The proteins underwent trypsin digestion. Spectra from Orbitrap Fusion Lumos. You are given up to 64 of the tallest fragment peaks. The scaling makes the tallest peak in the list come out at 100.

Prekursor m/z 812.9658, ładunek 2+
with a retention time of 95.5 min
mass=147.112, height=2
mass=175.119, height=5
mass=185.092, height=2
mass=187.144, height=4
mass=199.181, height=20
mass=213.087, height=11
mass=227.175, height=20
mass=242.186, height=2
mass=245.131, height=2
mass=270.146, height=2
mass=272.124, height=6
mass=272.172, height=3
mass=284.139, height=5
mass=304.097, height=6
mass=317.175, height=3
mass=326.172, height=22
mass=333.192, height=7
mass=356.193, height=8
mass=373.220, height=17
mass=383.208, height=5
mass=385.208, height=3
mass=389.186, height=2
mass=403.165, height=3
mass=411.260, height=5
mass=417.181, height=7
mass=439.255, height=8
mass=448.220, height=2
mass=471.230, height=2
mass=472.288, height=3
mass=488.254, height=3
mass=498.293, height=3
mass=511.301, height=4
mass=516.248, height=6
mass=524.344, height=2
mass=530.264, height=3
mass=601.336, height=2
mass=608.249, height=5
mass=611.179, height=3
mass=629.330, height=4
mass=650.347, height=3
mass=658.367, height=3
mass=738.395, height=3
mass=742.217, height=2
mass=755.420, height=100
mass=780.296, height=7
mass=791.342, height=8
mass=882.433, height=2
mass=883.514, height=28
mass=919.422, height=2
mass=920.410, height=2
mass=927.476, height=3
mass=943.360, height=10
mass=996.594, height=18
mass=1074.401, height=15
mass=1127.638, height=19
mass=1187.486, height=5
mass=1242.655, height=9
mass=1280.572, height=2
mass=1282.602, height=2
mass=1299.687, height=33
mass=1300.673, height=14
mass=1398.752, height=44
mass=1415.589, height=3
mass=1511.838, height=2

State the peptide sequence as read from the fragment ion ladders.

Charge 2+ and m/z 812.9658 put the neutral mass of the precursor at 1623.917 Da.

For the y series, read from the C-terminus and start from water plus a proton (19.018):
y1 175.119: +156.101 = R
y3 373.220: +198.101 = a mass that would fit P + T
y4 472.288: +99.068 = V
y5 658.367: +186.079 = W
y6 755.420: +97.053 = P
y7 883.514: +128.094 = K
y8 996.594: +113.080 = L/I
y9 1127.638: +131.044 = M
y10 1242.655: +115.017 = D
y11 1299.687: +57.032 = G
y12 1398.752: +99.065 = V
y13 1511.838: +113.086 = L/I
MH+ exceeds the last y ion by 113.09, corresponding to L/I

From the N-terminus, the b series, with one proton (1.007) as its origin:
b2 227.175: +226.168 = tentatively L/I + L/I
b(n) 498.293: +271.118 = a mass that would fit D + R
b(n) 629.330: +131.037 = M

Putting the steps together: LLVGDMLKPWV<gap 198.101>R. This is not a full sequence. Mass does not tell L from I, so L stands for either.

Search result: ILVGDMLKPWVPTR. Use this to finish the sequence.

PT accounts for the 198.101 gap (calc. 198.100).
Calculated mass 1623.917 Da; observed 1623.917 Da.

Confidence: 99%
Peak identities:
  175.119 y1+ +R
  373.220 y3+ +PT
  472.288 y4+ +V
  658.367 y5+ +W
  755.420 y6+ +P
  883.514 y7+ +K
  996.594 y8+ +L
  1127.638 y9+ +M
  1242.655 y10+ +D
  1299.687 y11+ +G
  650.347 y11++
  1398.752 y12+ +V
  1511.838 y13+ +L
  227.175 b2+ +IL
  498.293 b5+ +VGD
  629.330 b6+ +M
  356.193 y3-NH3+
  738.395 y6-NH3+
  199.181 a2+
  601.336 a6+
  242.186 int LK
  245.131 int ML
  272.124 int VGD
  284.139 int PW
  304.097 int GDM
  383.208 int PWV
  385.208 int LVGD
  403.165 int VGDM
  417.181 int GDML
  488.254 int DMLK
  511.301 int KPWV
Apparently also in the isolation window: IPDLIMYGDC[Carbamidomethyl]DWK, 2+, precursor 813.37. Ions: y1+ 147.112, b3+ 326.172, y2+ 333.192, b4+ 439.255, y3+ 448.220, y4+ 608.249, y6+ 780.296, y7+ 943.360, y8+ 1074.401, y9+ 1187.486, y11+ 1415.589